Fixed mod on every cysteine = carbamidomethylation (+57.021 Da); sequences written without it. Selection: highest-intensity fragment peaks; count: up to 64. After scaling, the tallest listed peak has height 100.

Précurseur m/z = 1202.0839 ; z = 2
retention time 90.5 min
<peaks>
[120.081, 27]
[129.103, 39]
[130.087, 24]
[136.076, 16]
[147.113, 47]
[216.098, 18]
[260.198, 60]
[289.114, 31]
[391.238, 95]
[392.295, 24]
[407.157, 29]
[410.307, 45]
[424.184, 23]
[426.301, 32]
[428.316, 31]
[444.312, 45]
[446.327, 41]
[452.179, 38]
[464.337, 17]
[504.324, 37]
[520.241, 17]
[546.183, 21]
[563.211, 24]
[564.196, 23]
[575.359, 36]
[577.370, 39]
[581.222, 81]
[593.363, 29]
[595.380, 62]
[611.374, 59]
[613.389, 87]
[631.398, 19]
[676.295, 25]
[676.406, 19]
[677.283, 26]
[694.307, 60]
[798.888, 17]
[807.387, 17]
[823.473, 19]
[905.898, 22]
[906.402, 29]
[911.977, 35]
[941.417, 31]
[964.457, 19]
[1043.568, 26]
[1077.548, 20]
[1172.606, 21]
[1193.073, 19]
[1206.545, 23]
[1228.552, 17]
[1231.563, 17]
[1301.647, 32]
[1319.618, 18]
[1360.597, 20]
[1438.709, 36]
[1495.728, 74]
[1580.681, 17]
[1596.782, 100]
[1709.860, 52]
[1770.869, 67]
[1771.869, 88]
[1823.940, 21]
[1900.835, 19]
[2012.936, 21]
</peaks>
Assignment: SSNYEIITGHEEGYFTAIMLK, probability 0.99
PTMs: none | Molecular formula: C108H163N25O35S | Calculated monoisotopic mass: 2402.1464 Da | Error: +2.8 ppm | Explained intensity: 62% | Backbone bonds with an ion: 17 of 20 | Neutral mass: 2402.153 Da
Fragment ions:
147.11 y1
260.20 y2
391.24 y3
504.32 y4
575.36 y5
676.41 y6
823.47 y7
1043.57 y9
1172.61 y10
1301.65 y11
1438.71 y12
1495.73 y13
1596.78 y14
798.89 y14++
1709.86 y15
911.98 y16++
289.11 b3
452.18 b4
581.22 b5
694.31 b6
807.39 b7
1231.56 b11
1360.60 b12
1580.68 b14
2012.94 b18
129.10 y1-H2O
130.09 y1-NH3
563.21 b5-H2O
564.20 b5-NH3
676.30 b6-H2O
677.28 b6-NH3
905.90 b16-H2O++
906.40 b16-NH3++
941.42 b17-H2O++
424.18 a4
1193.07 precursor-H2O++
407.16 internal-NYE
520.24 internal-NYEI
120.08 Imm-F
136.08 Imm-Y

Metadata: Sample origin: Homo sapiens. Sample details: material: bladder tissue; method: LC-MS/MS, Q Exactive HF. Digestion was done with trypsin. The fragmentation method was HCD.